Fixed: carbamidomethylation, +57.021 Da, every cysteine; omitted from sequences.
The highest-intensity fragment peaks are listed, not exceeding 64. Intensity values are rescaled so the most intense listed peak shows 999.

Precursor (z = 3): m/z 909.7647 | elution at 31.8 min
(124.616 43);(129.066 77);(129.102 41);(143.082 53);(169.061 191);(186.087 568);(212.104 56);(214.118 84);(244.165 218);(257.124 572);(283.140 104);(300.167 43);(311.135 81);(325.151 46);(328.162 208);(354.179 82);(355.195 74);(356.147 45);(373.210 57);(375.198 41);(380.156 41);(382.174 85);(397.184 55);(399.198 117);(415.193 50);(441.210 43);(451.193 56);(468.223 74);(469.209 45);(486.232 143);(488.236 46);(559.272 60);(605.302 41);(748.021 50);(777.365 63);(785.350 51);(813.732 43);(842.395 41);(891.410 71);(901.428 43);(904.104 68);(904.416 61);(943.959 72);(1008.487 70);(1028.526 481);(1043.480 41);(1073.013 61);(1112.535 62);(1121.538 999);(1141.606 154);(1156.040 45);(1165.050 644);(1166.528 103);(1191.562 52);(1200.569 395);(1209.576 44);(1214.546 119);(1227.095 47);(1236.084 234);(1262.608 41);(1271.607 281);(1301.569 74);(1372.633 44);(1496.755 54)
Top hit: GQAAASPEETSTTSHMLPSATLADEPK
Certainty: 85%
Competing matches: another sequence or form [15%]
PTMs: none | Calculated mass: 2726.2705 Da | Mass error: +0.6 ppm | Measured neutral mass: 2726.272 Da | Order not shown by the fragments: G1-Q2, T10-T13, S14-M16, P18-L22, P26-K27
Interpreted peaks:
- 1121.54: y21^2+
- 1165.05: y22^2+
- 257.12: b3
- 186.09: b2
- 1028.53: y10
- 1200.57: y23^2+
- 1271.61: y25^2+
- 1236.08: y24^2+
- 244.17: y2
- 328.16: b4
- 169.06: b2-NH3
- 1141.61: y11
- 486.23: b6
- 399.20: b5
- 382.17: b5-NH3
- 214.12: int AAA
- 311.14: b4-NH3
- 355.20: y3-H2O
- 468.22: b6-H2O
- 943.96: y18^2+
- 1008.49: y19^2+
- 1112.54: y21-H2O^2+
- 1073.01: y20^2+
- 559.27: y5
- 373.21: y3
- 1496.76: y14
- 143.08: int AA
- 1191.56: y23-H2O^2+
- 488.24: y4
- 1156.04: y22-H2O^2+
- 356.15: int PEE
- 469.21: b6-NH3
- 300.17: a4
- 1262.61: y25-H2O^2+
- 129.10: y1-H2O

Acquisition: Taxonomy: Scophthalmus maximus. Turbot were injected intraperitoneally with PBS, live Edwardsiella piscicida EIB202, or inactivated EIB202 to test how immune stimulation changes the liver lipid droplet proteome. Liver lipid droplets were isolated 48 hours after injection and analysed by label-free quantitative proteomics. Sample conditions: material: liver lipid droplets; time: 48 hours post-injection; treatment: PBS injection (control). Digest: trypsin. The mass spectrometer used was Q Exactive HF, with HCD as the fragmentation method.